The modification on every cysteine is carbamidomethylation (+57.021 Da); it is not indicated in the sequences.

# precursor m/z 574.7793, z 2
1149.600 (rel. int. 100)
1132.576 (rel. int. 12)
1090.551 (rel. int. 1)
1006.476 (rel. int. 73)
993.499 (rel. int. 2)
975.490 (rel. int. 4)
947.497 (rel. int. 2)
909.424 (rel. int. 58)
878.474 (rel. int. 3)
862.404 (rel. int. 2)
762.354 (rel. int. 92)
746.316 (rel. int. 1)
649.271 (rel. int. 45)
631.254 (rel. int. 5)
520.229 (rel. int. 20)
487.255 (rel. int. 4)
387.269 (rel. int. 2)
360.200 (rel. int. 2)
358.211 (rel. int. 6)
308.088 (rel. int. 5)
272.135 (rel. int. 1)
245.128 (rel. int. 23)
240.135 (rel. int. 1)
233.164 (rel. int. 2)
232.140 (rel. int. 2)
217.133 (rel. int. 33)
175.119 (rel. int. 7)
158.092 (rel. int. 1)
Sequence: AAPFLECQGR (confident)
Modified residues: only the fixed ones
Monoisotopic mass: 1147.5444 Da
Error: -0.3 ppm
Species: Homo sapiens
Annotation:
* 762.354 = y6
* 1006.476 = y8
* 909.424 = y7
* 649.271 = y5
* 217.133 = PF-CO internal
* 245.128 = PF internal
* 520.229 = y4
* 175.119 = y1
* 358.211 = PFL internal
* 487.255 = PFLE internal
* 232.140 = y2
* 360.200 = y3
* 240.135 = b3
* 158.092 = y1-NH3
Likely also present: RDSFQEVLR, charge 2, m/z 575.30; its peaks: b2 272.135, y3 387.269, b7 862.404, y7 878.474, b8 975.490, y8 993.499

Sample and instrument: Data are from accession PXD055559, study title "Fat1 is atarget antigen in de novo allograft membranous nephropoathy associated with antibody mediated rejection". The sample originates from Homo sapiens. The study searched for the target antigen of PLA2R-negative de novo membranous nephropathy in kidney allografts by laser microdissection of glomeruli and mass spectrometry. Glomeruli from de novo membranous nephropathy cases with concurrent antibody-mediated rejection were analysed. The sample: material: kidney allograft glomeruli (laser-microdissected, FFPE). Digestion was done with trypsin. The instrument in this experiment was Q Exactive.